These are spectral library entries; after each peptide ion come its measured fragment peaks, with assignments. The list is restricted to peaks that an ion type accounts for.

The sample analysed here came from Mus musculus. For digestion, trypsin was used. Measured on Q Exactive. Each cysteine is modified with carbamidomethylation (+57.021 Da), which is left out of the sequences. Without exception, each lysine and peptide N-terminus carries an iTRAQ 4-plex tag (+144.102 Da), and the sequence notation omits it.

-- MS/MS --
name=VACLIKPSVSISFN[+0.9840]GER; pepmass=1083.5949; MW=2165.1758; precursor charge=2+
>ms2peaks
145.108/0.421 [intact tag]
158.092/0.059 [y1-NH3]
175.119/0.449 [y1]
216.183/0.082 [a1]
232.074/0.049 [int. AC]
244.178/0.130 [b1]
315.215/0.160 [b2]
344.156/0.085 [y3-NH3]
361.182/1.000 [y3]
371.191/0.075 [int. PSVS]
447.251/0.242 [a3]
459.184/0.056 [y4-NH3]
475.246/0.603 [b3]
476.210/0.072 [y4]
560.335/0.170 [a4]
588.330/0.495 [b4]
623.278/0.062 [y5]
659.402/0.082 [int. CLIK]
701.412/0.172 [b5]
910.424/0.084 [y8]
945.620/0.093 [a6]
973.607/0.132 [b6]
1175.570/0.090 [y11-H2O]
1176.556/0.052 [y11-NH3]
1193.580/0.576 [y11]
1465.775/0.090 [y12]
1578.850/0.060 [y13]
ID confidence: 99%

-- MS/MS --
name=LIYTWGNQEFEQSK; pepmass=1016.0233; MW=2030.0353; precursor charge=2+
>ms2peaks
120.081/0.070 [immonium F]
136.076/0.384 [immonium Y]
145.108/0.729 [intact tag]
159.091/0.139 [immonium W]
230.198/0.350 [a1]
240.098/0.050 [int. QE-H2O]
243.109/0.047 [int. NQ]
258.108/0.073 [int. QE]
258.193/1.000 [b1]
260.138/0.057 [int. TW-CO]
265.119/0.061 [int. YT]
277.118/0.048 [int. EF]
288.134/0.051 [int. TW]
291.214/0.418 [y1]
300.130/0.049 [int. GNQ]
343.282/0.116 [a2]
360.237/0.048 [y2-H2O]
371.277/0.577 [b2]
372.152/0.065 [int. NQE]
378.247/0.446 [y2]
429.173/0.062 [int. GNQE]
488.295/0.096 [y3-H2O]
489.277/0.386 [y3-NH3]
506.305/0.184 [y3]
506.346/0.222 [a3]
534.340/0.236 [b3]
617.344/0.057 [y4-H2O]
617.381/0.366 [b4-H2O]
635.345/0.218 [y4]
765.391/0.055 [y5-NH3]
782.416/0.283 [y5]
860.476/0.050 [b6-H2O]
893.446/0.070 [y6-H2O]
911.455/0.119 [y6]
1021.507/0.054 [y7-H2O]
1022.498/0.071 [y7-NH3]
1039.519/0.069 [y7]
1153.564/0.046 [y8]
1193.568/0.048 [y9-NH3]
1210.588/0.148 [y9]
1396.656/0.058 [y10]
ID confidence: 99%